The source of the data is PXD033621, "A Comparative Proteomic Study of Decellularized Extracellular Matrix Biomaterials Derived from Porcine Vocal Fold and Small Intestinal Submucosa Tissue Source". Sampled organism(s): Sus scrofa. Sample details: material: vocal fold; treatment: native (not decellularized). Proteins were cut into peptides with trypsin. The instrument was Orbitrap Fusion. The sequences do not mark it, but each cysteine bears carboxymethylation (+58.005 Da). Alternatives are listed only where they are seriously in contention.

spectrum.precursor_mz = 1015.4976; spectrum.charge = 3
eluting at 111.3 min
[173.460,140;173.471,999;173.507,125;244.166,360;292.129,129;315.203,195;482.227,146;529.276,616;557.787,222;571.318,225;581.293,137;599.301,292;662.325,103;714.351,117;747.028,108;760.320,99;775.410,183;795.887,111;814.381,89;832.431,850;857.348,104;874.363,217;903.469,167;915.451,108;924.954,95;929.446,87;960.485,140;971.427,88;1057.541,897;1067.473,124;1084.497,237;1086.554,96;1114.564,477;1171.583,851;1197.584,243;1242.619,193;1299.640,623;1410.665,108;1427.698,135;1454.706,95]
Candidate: ELEQVCNPIISGLYQGAGGPGAGGFGAQAPK
ID confidence: 0.99
PTMs: only the fixed ones
Molecular formula: C133H206N36O44S
Calculated mass: 3043.4709 Da
Precursor error: +0.0 ppm
Matched intensity: 80%
Cleavages seen: 19 of 30
Observed mass: 3043.471 Da
Assigned peaks: y2 (244.166), internal-YQ (292.129), y3 (315.203), b4-H2O (482.227), y12^2 (529.276), y13^2 (557.787), y6 (571.318), b5-H2O (581.293), b5 (599.301), y17^2 (714.351), b6 (760.320), y8 (775.410), y18^2 (795.887), y9 (832.431), b7 (874.363), y10 (903.469), y21-H2O^2 (915.451), y11 (960.485), y12 (1057.541), b9-NH3 (1067.473), b9 (1084.497), y13 (1114.564), y14 (1171.583), b10 (1197.584), y15 (1242.619), y16 (1299.640), y17-NH3 (1410.665), y17 (1427.698), b13 (1454.706)